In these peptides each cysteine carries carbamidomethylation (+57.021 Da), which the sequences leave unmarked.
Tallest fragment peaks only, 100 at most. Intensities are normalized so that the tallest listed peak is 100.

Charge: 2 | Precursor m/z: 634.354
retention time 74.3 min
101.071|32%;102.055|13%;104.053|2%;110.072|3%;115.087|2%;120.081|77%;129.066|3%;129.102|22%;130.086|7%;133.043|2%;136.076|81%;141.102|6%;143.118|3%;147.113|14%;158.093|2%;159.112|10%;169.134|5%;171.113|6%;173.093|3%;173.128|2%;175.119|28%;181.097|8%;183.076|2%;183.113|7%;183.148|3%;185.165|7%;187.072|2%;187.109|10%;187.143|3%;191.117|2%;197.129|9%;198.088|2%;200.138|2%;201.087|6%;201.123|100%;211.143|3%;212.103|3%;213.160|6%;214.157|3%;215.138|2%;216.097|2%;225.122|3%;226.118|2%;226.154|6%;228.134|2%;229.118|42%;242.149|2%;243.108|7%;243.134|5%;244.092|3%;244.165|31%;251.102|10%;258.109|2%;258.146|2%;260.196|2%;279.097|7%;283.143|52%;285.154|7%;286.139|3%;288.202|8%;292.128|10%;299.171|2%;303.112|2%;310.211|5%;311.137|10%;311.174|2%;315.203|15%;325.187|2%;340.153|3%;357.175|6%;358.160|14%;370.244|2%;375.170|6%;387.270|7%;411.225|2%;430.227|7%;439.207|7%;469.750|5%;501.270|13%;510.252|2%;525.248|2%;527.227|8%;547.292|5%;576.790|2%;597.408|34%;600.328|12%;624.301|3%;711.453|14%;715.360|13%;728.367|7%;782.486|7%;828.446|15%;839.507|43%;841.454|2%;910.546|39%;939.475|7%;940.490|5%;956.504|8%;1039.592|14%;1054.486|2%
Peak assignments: 175.119 is y1 | 288.202 is y2 | 387.270 is y3 | 597.408 is y5 | 711.453 is y6 | 782.486 is y7 | 839.507 is y8 | 910.546 is y9 | 1039.592 is y10 | 229.118 is b2 | 358.160 is b3 | 158.093 is y1-NH3 | 370.244 is y3-NH3 | 340.153 is b3-H2O | 201.123 is a2 | 243.108 is int(GAN) | 258.109 is int(EAG) | 283.143 is int(ANP) | 310.211 is int(PIV) | 325.187 is int(NPI) | 102.055 is immonium E
Peptide call: N[+0.9840]LEAGANPIVLR
How sure: 98%
Modified residues: deamidation on N1
Theoretical neutral mass: 1266.6932 Da
Share of listed intensity explained: 41%
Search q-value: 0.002
Observed mass: 1266.693 Da
Stretches of unproven order: N1-L2, P8-I9

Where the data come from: Recorded for this sample: organism: human gut metagenome; material: feces. The peptides result from digestion with trypsin. The measurements were made on Q Exactive HF.